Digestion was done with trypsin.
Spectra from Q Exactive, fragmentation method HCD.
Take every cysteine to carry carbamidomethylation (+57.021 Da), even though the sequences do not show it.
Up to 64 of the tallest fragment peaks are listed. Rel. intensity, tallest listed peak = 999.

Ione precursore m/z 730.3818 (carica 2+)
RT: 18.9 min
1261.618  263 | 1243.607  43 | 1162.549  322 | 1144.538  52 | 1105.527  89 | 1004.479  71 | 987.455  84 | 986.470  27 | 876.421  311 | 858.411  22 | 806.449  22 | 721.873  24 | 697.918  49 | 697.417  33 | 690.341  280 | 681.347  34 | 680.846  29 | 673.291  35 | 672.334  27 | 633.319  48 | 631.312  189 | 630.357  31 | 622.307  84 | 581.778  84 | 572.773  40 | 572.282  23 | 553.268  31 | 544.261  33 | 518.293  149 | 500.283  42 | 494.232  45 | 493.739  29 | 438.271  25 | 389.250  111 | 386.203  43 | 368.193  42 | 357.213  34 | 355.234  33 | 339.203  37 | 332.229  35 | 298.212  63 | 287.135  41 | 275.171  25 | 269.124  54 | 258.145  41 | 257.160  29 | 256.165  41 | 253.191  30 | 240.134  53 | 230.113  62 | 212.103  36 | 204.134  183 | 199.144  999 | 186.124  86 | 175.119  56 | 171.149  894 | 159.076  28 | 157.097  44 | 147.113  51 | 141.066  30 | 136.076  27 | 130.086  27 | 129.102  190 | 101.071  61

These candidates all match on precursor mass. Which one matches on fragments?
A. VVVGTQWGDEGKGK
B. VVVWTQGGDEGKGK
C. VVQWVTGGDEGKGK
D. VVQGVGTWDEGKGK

A, sequence VVVGTQWGDEGKGK. Matched b and y fragment ions: 19 for A, 14 for B, 11 for C and 10 for D.

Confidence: secure, 99%
Assigned peaks: 147.11 = y1; 204.13 = y2; 332.23 = y3; 389.25 = y4; 518.29 = y5; 633.32 = y6; 690.34 = y7; 876.42 = y8; 1004.48 = y9; 1105.53 = y10; 553.27 = y10^2; 1162.55 = y11; 581.78 = y11^2; 1261.62 = y12; 631.31 = y12^2; 680.85 = y13^2; 199.14 = b2; 298.21 = b3; 355.23 = b4; 129.10 = y1-H2O; 130.09 = y1-NH3; 186.12 = y2-H2O; 500.28 = y5-H2O; 672.33 = y7-H2O; 858.41 = y8-H2O; 986.47 = y9-H2O; 987.46 = y9-NH3; 493.74 = y9-H2O^2; 494.23 = y9-NH3^2; 544.26 = y10-H2O^2; 1144.54 = y11-H2O; 572.77 = y11-H2O^2; 1243.61 = y12-H2O; 622.31 = y12-H2O^2; 438.27 = b5-H2O; 171.15 = a2; 721.87 = prec-NH3^2; 141.07 = internal GT-H2O; 157.10 = internal VG; 159.08 = internal GT; 212.10 = internal TQ-H2O; 230.11 = internal TQ; 240.13 = internal VGT-H2O; 256.17 = internal VVG; 258.15 = internal VGT; 269.12 = internal GTQ-H2O; 287.14 = internal GTQ; 357.21 = internal VVGT; 386.20 = internal VGTQ; 101.07 = immonium Q; 681.35 = y13^2 13C